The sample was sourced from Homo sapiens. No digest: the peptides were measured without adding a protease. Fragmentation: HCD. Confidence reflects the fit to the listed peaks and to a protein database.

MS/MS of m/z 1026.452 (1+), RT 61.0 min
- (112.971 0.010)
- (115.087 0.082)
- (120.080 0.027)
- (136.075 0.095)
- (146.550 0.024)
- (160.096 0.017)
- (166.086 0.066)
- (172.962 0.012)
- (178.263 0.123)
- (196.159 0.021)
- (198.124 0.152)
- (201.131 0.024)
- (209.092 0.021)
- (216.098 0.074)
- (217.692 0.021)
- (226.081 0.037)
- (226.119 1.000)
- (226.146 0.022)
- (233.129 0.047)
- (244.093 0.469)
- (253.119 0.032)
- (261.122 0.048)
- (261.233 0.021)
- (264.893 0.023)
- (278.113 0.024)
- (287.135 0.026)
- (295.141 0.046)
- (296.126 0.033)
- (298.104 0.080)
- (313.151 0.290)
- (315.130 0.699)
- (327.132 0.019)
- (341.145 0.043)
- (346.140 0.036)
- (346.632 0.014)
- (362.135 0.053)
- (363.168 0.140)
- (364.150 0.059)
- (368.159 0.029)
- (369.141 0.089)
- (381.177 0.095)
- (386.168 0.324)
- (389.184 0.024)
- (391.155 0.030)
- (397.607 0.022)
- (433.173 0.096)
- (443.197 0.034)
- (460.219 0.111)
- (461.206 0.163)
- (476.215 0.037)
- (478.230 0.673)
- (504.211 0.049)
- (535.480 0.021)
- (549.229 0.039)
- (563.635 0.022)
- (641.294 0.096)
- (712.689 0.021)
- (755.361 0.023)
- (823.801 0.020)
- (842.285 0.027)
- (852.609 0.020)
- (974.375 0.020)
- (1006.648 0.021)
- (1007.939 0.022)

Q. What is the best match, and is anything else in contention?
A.
#1 NEAAYPQSF	99%

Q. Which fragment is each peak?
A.
- y1, 166.09
- y2, 253.12
- y3, 381.18
- y4, 478.23
- y5, 641.29
- b2, 244.09
- b3, 315.13
- b4, 386.17
- b5, 549.23
- y3-H2O, 363.17
- y4-H2O, 460.22
- y4-NH3, 461.21
- b4-H2O, 368.16
- b4-NH3, 369.14
- a2, 216.10
- a3, 287.14
- PQ-CO internal, 198.12
- PQ internal, 226.12
- YP-CO internal, 233.13
- YP internal, 261.12
- PQS-H2O internal, 295.14
- PQS internal, 313.15
- YPQ internal, 389.18
- YPQS internal, 476.22
- F immonium, 120.08
- Y immonium, 136.08